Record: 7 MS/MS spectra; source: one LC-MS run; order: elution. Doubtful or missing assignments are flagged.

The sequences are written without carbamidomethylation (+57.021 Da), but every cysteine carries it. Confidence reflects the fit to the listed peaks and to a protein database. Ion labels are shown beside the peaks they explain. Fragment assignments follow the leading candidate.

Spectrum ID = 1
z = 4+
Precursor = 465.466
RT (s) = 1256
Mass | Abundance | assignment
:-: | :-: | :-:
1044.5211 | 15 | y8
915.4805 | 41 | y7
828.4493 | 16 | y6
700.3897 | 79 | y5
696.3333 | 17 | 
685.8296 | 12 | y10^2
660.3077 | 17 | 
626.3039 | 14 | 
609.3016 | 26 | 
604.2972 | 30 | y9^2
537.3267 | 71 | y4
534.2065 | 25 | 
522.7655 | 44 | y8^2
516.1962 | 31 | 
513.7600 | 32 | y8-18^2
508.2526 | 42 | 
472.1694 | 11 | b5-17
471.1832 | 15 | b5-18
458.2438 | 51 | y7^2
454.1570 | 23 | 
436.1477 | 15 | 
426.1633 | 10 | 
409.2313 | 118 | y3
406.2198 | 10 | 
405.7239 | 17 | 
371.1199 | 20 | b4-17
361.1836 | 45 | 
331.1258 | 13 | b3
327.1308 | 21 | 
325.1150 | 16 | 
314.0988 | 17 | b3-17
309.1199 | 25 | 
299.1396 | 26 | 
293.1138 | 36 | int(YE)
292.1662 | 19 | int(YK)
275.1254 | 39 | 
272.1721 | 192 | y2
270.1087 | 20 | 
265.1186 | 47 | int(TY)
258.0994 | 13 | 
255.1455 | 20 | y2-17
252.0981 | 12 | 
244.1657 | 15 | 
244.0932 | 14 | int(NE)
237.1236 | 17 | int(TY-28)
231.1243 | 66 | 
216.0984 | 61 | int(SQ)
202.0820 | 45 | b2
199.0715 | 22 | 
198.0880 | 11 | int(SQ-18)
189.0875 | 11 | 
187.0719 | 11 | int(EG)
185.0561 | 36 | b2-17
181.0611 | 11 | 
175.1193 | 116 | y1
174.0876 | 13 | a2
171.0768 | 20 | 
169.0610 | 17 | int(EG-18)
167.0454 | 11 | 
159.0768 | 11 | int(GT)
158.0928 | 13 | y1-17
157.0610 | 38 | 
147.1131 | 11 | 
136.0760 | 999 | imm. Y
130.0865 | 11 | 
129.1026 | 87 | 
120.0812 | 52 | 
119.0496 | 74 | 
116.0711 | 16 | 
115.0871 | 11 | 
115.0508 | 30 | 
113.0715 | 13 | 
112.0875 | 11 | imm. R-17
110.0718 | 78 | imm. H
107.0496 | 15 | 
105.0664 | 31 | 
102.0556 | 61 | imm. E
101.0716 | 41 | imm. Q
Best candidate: SNEGTYYESQYKHPR (high, 99%)
Chemical formula: C81H115N23O28 | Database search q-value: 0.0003 | Source protein: Ceruloplasmin (CP, F6PQ46)

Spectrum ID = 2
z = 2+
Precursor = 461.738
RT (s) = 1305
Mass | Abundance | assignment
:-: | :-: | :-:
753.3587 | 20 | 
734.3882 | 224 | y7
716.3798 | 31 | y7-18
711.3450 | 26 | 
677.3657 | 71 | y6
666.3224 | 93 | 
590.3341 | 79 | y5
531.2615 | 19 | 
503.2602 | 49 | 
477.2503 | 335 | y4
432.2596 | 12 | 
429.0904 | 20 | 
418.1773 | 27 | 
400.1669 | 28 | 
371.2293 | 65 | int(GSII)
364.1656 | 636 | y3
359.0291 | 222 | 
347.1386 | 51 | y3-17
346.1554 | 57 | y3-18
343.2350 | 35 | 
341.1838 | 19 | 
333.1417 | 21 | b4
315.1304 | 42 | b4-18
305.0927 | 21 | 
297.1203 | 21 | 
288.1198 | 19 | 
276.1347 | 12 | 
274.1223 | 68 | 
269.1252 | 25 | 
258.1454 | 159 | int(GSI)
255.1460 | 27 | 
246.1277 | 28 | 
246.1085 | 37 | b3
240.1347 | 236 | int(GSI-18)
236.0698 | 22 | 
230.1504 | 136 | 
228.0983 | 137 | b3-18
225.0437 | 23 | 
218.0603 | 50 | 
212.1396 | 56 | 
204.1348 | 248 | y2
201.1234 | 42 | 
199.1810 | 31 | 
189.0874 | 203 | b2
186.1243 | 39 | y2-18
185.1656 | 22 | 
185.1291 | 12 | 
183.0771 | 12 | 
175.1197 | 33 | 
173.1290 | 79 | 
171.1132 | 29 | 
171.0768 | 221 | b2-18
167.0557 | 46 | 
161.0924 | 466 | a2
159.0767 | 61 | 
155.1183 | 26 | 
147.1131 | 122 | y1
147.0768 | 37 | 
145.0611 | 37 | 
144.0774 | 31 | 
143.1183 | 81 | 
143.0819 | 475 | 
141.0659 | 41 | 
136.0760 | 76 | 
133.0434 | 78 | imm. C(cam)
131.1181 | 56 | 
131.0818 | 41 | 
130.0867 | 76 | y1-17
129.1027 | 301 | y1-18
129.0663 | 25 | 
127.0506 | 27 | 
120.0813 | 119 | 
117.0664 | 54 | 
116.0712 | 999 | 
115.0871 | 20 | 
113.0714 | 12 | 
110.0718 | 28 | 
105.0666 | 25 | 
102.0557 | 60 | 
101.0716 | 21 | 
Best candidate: STGSIICGK (high, 99%)
Chemical formula: C37H67N11O14S | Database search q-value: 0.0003 | Source protein: Complement factor H (CFH, F7E3H8)

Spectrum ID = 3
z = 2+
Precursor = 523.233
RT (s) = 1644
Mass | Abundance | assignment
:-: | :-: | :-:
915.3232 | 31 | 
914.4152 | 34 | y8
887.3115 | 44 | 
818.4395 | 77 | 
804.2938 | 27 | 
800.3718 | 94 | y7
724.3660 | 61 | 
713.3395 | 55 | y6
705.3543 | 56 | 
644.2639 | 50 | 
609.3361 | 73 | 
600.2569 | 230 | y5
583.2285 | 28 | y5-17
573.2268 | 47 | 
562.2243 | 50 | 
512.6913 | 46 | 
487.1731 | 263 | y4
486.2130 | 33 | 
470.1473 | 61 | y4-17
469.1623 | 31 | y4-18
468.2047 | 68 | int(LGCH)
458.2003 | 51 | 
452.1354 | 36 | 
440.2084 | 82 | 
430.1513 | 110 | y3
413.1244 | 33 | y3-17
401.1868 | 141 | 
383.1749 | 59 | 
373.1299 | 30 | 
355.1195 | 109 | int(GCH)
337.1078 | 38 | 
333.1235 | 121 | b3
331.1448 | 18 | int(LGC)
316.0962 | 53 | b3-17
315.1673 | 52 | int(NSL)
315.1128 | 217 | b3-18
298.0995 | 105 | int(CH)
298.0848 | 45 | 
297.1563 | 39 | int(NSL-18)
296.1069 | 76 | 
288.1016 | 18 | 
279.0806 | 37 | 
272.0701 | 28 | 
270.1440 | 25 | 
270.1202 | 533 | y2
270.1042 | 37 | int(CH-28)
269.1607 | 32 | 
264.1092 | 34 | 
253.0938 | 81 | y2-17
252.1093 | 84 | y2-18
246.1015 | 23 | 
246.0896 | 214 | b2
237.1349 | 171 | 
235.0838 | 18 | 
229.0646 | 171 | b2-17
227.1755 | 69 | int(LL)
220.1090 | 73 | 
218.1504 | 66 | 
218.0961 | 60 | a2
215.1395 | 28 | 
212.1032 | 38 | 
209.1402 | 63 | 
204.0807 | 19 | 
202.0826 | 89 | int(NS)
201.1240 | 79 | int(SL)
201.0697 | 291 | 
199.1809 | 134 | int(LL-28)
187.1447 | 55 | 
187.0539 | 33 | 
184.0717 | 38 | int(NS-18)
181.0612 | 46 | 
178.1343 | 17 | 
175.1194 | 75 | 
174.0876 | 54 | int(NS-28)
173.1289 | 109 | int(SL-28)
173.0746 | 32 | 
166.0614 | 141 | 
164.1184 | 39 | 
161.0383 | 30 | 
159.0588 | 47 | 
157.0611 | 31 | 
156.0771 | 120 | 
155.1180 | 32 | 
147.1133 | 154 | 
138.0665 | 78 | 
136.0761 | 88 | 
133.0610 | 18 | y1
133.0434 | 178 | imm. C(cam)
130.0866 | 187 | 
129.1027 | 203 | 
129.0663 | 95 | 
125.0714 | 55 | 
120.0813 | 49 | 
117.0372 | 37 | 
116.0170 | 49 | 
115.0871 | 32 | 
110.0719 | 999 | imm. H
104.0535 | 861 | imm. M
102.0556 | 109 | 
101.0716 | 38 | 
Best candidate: MNSLLGCHN (high, 99%)
Chemical formula: C41H68N14O14S2 | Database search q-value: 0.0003 | Source protein: Hemopexin (HPX, F6X1I8)

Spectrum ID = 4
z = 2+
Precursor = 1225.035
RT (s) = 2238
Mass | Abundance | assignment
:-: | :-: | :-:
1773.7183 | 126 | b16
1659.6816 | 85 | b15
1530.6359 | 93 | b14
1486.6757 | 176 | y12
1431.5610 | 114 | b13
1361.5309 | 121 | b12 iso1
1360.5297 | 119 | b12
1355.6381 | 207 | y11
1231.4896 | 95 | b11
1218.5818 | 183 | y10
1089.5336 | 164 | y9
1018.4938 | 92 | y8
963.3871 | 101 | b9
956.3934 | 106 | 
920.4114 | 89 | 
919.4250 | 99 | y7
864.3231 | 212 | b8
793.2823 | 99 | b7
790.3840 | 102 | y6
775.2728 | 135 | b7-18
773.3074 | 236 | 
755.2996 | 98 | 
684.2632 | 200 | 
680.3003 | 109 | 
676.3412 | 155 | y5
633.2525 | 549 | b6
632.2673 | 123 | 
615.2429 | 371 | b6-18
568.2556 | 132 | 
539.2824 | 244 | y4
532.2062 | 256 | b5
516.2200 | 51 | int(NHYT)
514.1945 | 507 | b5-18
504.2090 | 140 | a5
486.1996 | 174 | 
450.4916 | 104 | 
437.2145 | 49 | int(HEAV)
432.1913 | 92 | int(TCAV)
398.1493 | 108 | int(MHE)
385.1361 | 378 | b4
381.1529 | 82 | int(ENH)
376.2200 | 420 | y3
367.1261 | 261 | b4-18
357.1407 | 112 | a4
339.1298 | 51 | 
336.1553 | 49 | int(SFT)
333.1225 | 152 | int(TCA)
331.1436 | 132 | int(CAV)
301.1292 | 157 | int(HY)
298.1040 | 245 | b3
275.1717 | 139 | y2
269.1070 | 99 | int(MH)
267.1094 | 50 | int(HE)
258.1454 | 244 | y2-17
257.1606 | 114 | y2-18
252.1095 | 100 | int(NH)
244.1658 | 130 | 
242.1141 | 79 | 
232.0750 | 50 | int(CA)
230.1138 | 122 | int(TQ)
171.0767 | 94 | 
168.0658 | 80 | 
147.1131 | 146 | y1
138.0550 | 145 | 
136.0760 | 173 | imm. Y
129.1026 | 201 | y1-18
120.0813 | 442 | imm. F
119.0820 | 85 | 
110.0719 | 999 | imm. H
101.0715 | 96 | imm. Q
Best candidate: [-17.0265]-QGESFTCAVMHEAVENHYTQK (high, 99%)
Chemical formula: C104H153N29O36S2 | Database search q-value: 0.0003 | Source protein: Immunoglobulin heavy constant mu (IGHM, H9GZQ9)

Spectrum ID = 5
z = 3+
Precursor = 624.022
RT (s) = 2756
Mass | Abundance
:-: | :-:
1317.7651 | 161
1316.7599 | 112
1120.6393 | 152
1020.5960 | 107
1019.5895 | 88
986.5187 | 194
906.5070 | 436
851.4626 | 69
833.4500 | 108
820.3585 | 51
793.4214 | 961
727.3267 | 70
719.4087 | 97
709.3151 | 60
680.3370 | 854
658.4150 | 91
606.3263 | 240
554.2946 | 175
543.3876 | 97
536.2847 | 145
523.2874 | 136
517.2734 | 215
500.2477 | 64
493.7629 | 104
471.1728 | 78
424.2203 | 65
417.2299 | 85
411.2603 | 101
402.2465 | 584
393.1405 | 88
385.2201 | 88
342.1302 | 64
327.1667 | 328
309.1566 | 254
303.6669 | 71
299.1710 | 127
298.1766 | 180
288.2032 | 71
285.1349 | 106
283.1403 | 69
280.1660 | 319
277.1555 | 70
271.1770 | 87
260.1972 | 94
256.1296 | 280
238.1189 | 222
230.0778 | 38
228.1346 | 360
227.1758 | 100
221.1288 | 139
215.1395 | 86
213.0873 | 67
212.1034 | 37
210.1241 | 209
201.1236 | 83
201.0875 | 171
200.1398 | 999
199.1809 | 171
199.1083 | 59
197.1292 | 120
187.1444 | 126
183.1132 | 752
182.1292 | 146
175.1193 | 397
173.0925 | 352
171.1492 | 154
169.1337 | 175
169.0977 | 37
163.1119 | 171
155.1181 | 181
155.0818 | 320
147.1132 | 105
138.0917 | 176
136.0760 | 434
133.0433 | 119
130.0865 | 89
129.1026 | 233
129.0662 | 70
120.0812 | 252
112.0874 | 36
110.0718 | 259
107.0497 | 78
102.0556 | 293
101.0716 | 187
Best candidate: unassigned

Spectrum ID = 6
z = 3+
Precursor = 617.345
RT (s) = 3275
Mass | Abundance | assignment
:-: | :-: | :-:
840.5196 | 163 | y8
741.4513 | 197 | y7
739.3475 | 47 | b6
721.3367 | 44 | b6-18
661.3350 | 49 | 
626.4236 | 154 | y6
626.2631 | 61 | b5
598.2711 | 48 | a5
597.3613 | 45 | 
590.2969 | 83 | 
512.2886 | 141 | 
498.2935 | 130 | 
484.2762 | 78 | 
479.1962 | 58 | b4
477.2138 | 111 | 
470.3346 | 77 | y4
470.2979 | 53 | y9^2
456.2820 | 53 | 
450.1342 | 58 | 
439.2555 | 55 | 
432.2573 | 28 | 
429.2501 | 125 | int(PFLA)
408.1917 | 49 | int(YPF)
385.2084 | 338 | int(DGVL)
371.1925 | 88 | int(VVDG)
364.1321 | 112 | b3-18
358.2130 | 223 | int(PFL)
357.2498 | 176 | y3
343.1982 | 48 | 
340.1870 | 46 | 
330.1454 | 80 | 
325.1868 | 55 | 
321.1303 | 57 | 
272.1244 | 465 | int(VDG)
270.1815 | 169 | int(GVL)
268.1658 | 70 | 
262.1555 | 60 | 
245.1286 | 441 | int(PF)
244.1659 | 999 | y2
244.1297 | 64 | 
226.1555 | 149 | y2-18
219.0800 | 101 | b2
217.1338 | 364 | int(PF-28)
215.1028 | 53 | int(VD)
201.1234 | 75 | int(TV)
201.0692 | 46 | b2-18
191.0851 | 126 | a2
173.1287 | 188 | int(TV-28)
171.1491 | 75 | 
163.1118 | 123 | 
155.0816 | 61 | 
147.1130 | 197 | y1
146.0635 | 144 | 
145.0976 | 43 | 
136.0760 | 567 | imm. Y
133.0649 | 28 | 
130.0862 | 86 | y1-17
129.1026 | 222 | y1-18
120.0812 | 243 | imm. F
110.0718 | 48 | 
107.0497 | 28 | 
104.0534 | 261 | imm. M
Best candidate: MSYPFLATVVDGVLLPK (high, 99%)
Chemical formula: C88H140N18O23S | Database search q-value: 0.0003 | Source protein: Carboxylic ester hydrolase (LOC100050685, A0A9L0SFT5)

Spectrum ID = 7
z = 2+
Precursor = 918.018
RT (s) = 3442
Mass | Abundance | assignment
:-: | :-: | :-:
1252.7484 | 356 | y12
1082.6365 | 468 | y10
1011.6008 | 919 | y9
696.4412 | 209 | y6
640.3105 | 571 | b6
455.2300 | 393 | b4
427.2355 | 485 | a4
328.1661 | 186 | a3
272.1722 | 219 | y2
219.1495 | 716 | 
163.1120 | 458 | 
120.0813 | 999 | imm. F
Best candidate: [-17.0265]-QPFVQGLAPFAPITLPR (fairly high, 90%)
Chemical formula: C89H135N21O21 | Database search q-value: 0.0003 | Source protein: Angiotensinogen (AGT, F6W4R2)

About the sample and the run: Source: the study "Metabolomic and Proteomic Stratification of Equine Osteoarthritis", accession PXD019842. The sample was obtained from Equus caballus. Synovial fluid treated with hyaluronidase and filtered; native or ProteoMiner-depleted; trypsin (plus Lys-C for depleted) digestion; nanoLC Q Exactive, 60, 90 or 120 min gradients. Conditions of this sample: material: synovial fluid; extract: native (no depletion). Cleavage enzyme: trypsin. Measurements were performed with Q Exactive as the instrument.